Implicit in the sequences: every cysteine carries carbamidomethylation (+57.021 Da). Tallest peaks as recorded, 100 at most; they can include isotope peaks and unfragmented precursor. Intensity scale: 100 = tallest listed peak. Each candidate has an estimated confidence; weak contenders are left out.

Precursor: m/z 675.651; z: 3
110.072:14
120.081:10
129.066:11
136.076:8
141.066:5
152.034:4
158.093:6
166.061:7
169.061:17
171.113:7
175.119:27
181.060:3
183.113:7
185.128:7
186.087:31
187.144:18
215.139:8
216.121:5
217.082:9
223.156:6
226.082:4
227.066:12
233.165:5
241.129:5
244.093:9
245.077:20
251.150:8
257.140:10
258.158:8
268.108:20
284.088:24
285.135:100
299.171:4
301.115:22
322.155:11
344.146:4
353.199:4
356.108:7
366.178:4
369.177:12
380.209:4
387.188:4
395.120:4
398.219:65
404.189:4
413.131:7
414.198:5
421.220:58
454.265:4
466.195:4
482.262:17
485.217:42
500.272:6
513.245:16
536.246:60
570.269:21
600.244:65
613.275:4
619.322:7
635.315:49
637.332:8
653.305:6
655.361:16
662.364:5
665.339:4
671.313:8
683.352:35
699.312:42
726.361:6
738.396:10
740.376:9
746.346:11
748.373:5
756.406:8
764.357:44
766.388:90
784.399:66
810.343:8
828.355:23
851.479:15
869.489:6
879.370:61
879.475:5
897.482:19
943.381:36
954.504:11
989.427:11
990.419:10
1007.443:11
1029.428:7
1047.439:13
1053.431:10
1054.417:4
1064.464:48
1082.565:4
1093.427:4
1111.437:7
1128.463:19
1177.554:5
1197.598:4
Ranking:
#1 FHIN(+0.98)GLTIGQDEVDYM(+15.99)R [secure]
Monoisotopic mass: 2023.9309 Da | Cleavages seen: 15 of 16 | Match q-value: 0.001
Peaks accounted for: 110.072 -> H immonium | 120.081 -> F immonium | 136.076 -> Y immonium | 158.093 -> y1-NH3 | 171.113 -> internal GL | 175.119 -> y1 | 186.087 -> internal GQ | 187.144 -> internal LT-CO | 215.139 -> internal LT | 217.082 -> internal DE-CO | 223.156 -> internal HI-CO | 227.066 -> internal DE-H2O | 244.093 -> internal QD | 245.077 -> internal DE | 251.150 -> internal HI | 257.140 -> a2 | 258.158 -> y2-CH4SO | 285.135 -> b2 | 299.171 -> internal IGQ | 301.115 -> internal GQD | 322.155 -> y2 | 344.146 -> internal DEV | 366.178 -> internal HIN(+0.98) | 380.209 -> b3-H2O | 387.188 -> internal N(+0.98)GLT | 398.219 -> b3 | 414.198 -> internal IGQD | 421.220 -> y3-CH4SO | 485.217 -> y3 | 513.245 -> b4 | 536.246 -> y4-CH4SO | 570.269 -> b5 | 600.244 -> y4 | 635.315 -> y5-CH4SO | 655.361 -> a6 | 665.339 -> b6-H2O | 683.352 -> b6 | 699.312 -> y5 | 756.406 -> a7 | 764.357 -> y6-CH4SO | 766.388 -> b7-H2O | 784.399 -> b7 | 810.343 -> y6-H2O | 828.355 -> y6 | 869.489 -> a8 | 879.475 -> b8-H2O | 897.482 -> b8 | 943.381 -> y7 | 954.504 -> b9 | 1007.443 -> y8-CH4SO | 1053.431 -> y8-H2O | 1054.417 -> y8-NH3 | 1064.464 -> y9-CH4SO | 1082.565 -> b10 | 1111.437 -> y9-NH3 | 1128.463 -> y9 | 1177.554 -> y10-CH4SO | 1197.598 -> b11

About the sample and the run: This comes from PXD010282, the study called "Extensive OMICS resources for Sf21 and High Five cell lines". The study's record names Spodoptera frugiperda and Trichoplusia ni. Conditions of this sample: strain: Sf21; material: cells; extract: tryptic peptides, high pH reversed-phase prefractionated; method: MaxQuant Andromeda peak list, HCD FTMS. Proteolysis: trypsin. Processing: isotope clusters collapsed and converted to charge 1; other peaks left as measured.